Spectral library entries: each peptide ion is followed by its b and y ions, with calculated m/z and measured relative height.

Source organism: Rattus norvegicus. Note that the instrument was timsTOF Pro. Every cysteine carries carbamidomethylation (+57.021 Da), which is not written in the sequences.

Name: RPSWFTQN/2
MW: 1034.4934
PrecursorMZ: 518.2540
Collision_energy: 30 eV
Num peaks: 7
254.161 72 b2
527.273 78 b4
674.341 70 b5
695.315 100 y5
775.389 94 b6
879.400 89 y7
903.447 67 b7

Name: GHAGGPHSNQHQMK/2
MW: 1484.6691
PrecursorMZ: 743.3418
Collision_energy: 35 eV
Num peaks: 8
266.125 100 b3
614.279 71 b7
701.311 39 b8
943.413 54 b10
1080.472 13 b11
1106.516 60 y9
1163.537 14 y10
1220.559 34 y11

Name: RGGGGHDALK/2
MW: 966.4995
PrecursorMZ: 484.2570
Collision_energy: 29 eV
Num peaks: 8
260.197 49 y2
331.234 65 y3
385.194 74 b5
522.253 100 b6
637.280 76 b7
640.341 87 y6
708.317 52 b8
821.401 49 b9

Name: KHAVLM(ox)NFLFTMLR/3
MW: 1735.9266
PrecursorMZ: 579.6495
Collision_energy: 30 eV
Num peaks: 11
288.203 83 y2
405.718 64 b7^2
520.291 41 y4
549.351 58 b5
667.360 49 y5
696.386 46 b6
736.394 100 y12^2
780.444 48 y6
810.429 49 b7
957.497 50 b8
1188.590 56 y9

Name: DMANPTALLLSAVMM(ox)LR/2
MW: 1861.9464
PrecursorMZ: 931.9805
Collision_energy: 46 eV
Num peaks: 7
566.279 70 y4
630.255 84 b6
823.416 100 y7
936.501 60 y8
1049.585 57 y9
1162.669 36 y10
1334.753 53 y12

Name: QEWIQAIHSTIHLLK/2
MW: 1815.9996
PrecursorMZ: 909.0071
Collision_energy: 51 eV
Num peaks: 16
258.108 89 b2
444.188 88 b3
510.340 57 y4
557.272 40 b4
685.330 58 b5
724.472 33 y6
756.367 51 b6
811.504 68 y7
869.452 39 b7
948.562 40 y8
1006.510 100 b8
1061.647 53 y9
1132.684 55 y10
1194.590 29 b10
1260.742 22 y11
1373.826 65 y12

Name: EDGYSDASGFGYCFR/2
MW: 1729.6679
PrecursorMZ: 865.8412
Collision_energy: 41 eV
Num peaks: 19
245.077 79 b2
302.098 66 b3
465.162 31 b4
482.218 39 y3
552.194 46 b5
645.281 38 y4
667.221 46 b6
702.303 60 y5
738.258 43 b7
825.290 27 b8
849.371 100 y6
882.311 6 b9
906.393 39 y7
993.425 48 y8
1029.380 77 b10
1064.462 34 y9
1179.489 35 y10
1249.464 51 b12
1266.521 31 y11

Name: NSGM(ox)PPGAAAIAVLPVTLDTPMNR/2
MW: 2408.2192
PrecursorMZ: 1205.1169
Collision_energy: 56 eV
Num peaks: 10
517.255 93 y4
728.303 50 b8
799.340 40 b9
846.414 71 y7
870.377 41 b10
947.461 9 y8
983.461 22 b11
1054.499 100 b12
1143.583 19 y10
1426.772 31 y13

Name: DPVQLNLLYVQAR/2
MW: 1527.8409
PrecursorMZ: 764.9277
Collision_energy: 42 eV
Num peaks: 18
213.087 21 b2
312.155 55 b3
374.215 19 y3
440.214 54 b4
473.283 44 y4
553.298 74 b5
636.346 100 y5
667.341 25 b6
749.430 87 y6
780.425 40 b7
862.515 47 y7
893.509 13 b8
976.557 41 y8
1056.572 23 b9
1089.641 46 y9
1155.641 14 b10
1217.700 23 y10
1316.769 12 y11

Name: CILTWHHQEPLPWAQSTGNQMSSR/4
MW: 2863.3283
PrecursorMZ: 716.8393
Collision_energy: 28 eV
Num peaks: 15
349.183 27 y3
480.223 50 y4
484.217 96 y9^2
548.246 75 y10^2
608.282 33 y5
708.348 82 b11^2
722.325 57 y6
779.346 58 y7
849.914 44 b13^2
880.394 30 y8
885.433 74 b14^2
949.462 65 b15^2
967.426 40 y9
1072.013 100 b18^2
1352.601 47 y12